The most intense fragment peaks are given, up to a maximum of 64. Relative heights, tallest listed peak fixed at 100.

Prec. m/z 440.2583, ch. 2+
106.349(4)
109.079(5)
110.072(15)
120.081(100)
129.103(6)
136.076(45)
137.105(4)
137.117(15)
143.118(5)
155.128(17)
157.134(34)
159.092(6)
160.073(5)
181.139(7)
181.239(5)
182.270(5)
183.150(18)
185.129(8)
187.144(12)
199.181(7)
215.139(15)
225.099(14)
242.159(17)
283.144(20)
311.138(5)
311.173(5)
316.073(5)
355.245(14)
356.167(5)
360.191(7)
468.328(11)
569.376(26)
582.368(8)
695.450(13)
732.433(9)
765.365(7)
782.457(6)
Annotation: y(1) (155.128), y(2) (242.159), y(3) (355.245), y(4) (468.328), y(5) (569.376), y(6) (732.433), b(2) (311.138), y(1)-H2O (137.117), a(2) (283.144), int. TL-CO (187.144), int. TL (215.139), F immonium (120.081), Y immonium (136.076)
First choice: FYTLLSK[Label:13C(6)15N(2)], 0.99
Modified residues: a heavy SILAC label on K7 | Calculated mass: 878.4993 Da | Explained intensity: 60% | Cleavages seen: 6 of 6 | From protein: DENN domain-containing protein 4C (DENND4C, Q5VZ89) | Observed mass: 878.502 Da | Order taken from the database: none

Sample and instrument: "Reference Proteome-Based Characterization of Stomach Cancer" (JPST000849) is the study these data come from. The sample was sourced from Homo sapiens. Quantitative proteomic characterization of stomach (gastric) cancer cell lines using a SILAC-labelled reference proteome as an internal standard. Several gastric cancer cell lines (SNU-1, SNU-5, SNU-16, MKN-45, MKN-74) were analysed with replicates and peptide fractionation. Recorded for this sample: strain: SNU-1; material: cells; health: stomach cancer; fraction: fraction 7. The digestion used trypsin. The fragmentation method was HCD, and the measurements were made on Q Exactive.